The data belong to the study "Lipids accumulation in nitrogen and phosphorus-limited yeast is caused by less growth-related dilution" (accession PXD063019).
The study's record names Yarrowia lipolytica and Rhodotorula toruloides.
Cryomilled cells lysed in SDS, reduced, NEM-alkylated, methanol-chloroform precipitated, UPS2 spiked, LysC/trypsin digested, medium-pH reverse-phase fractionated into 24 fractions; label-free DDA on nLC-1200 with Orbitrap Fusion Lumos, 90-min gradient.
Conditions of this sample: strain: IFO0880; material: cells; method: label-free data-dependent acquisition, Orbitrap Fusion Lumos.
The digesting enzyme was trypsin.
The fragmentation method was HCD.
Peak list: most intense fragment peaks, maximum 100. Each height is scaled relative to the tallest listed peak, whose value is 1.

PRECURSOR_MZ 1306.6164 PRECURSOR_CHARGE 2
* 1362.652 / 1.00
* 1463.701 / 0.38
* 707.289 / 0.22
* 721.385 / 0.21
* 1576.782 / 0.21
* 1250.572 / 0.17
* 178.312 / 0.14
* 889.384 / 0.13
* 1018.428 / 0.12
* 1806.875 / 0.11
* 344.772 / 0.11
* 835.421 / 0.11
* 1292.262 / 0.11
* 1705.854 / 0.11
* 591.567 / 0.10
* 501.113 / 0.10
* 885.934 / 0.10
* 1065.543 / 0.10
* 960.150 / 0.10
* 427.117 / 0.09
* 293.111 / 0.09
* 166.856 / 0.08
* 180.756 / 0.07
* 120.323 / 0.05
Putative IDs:
1. EVYEGEVTELTPAETENPLSGYGK (90%)
Molecular formula: C114H174N26O44
Share of listed intensity explained: 66%
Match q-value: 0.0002
Precursor neutral mass: 2611.218 Da
Fragment ions: 1362.652 (y13), 1463.701 (y14), 707.289 (b6), 721.385 (y7), 1576.782 (y15), 1250.572 (b11), 889.384 (b8-H2O), 1018.428 (b9-H2O), 1806.875 (y17), 293.111 (YE internal)